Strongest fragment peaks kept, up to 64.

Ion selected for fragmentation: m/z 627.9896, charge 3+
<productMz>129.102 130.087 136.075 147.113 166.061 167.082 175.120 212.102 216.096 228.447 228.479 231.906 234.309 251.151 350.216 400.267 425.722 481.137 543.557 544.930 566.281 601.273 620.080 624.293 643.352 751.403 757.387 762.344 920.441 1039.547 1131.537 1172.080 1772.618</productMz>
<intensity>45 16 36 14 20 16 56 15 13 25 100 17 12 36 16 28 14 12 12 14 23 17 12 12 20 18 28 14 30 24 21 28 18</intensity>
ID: IHVSTVNPNYNGGEPKR
Confidence: confident
PTMs: none
Formula: C81H128N26O26
Precursor error: -1.2 ppm
Bonds covered: 8 of 16
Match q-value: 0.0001
Taxon: Homo sapiens
Observed mass: 1880.947 Da
Order not shown by the fragments: I1-H2, S4-N7, P8-N9, G12-E14, P15-K16
Marked peaks: 136.075 imm. Y; 175.120 y1; 251.151 b2; 350.216 b3; 400.267 y3; 566.281 y10^2; 643.352 y6; 751.403 b7; 757.387 y7; 920.441 y8; 1131.537 y10

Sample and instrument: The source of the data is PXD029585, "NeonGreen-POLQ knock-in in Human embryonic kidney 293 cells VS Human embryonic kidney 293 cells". Biological source: Homo sapiens. Sample conditions: strain: HEK-293T; material: nuclear extract; extract: mNeonGreen-Trap immunoprecipitation. Digested with trypsin. Peptides were fragmented with HCD and the spectra were recorded on Orbitrap Exploris 480.